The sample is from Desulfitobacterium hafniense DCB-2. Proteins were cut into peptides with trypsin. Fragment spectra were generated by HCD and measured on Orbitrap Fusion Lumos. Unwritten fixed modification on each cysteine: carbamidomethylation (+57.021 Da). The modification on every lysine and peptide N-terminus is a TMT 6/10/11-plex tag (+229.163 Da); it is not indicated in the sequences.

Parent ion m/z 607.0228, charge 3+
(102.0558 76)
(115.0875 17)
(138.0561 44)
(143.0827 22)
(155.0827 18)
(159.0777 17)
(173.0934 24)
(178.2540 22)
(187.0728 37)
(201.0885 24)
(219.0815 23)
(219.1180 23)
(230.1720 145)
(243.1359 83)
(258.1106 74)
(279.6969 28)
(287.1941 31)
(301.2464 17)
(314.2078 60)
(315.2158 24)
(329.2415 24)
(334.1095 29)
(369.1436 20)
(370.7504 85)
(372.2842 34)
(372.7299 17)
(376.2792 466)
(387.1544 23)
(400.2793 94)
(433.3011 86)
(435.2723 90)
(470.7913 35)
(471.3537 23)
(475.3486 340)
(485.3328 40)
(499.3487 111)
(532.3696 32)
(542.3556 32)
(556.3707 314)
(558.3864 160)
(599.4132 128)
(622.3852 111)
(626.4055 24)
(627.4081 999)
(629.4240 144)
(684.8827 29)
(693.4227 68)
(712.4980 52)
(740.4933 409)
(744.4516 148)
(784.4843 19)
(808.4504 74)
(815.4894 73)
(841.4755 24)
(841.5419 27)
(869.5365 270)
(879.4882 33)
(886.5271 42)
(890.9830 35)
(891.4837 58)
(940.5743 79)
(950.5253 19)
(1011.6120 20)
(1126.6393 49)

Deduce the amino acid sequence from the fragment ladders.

From precursor m/z 607.0228 and charge 3+, the neutral mass comes to 1818.047 Da.

Stepping through the y ions from the C-terminus, beginning from water plus a proton (19.018):
y1 376.2792: +357.2614 = K(+229.16)
y2 475.3486: +99.0694 = V
y3 622.3852: +147.0366 = M(+15.99)
y4 693.4227: +71.0375 = A
y5 808.4504: +115.0277 = D
y6 879.4882: +71.0378 = A
y7 950.5253: +71.0371 = A
What remains between the final y ion and the whole peptide (MH+)? 868.53 = residues left unassigned

b ladder (N-terminus first), start = proton (1.007):
b1 287.1941: +286.1868 = G with the terminal +229.16
b2 400.2793: +113.0852 = L/I
b3 499.3487: +99.0694 = V
b4 556.3707: +57.0220 = G
b5 627.4081: +71.0374 = A
b6 740.4933: +113.0852 = L/I
b7 869.5365: +129.0432 = E
b8 940.5743: +71.0378 = A
b9 1011.6120: +71.0377 = A
b10 1126.6393: +115.0273 = D

The peptide assignment is GLVGAIEAADAM(+15.99)VK, for which the calculated mass is 1818.033 Da. Caveat: nothing in these steps tells L from I.

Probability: 0.99
Annotation: immonium E 102.0558, internal AA-28 115.0875, internal AA 143.0827, internal AD-28 159.0777, internal EA-28 173.0934, internal AD 187.0728, internal EA 201.0885, internal AM(+15.99) 219.0815, tag ion 230.1720, internal IE 243.1359, internal AAD 258.1106, b1 287.1941, internal DAM(+15.99) 334.1095, a2 372.2842, y1 376.2792, internal EAAD 387.1544, b2 400.2793, a3 471.3537, y2 475.3486, b3 499.3487, b4 556.3707, y3-64 558.3864, a5 599.4132, y3 622.3852, b5 627.4081, y4-64 629.4240, y4 693.4227, a6 712.4980, b6 740.4933, y5-64 744.4516, y5 808.4504, y6-64 815.4894, a7 841.5419, b7 869.5365, y6 879.4882, y7-64 886.5271, b8 940.5743, y7 950.5253, b9 1011.6120, b10 1126.6393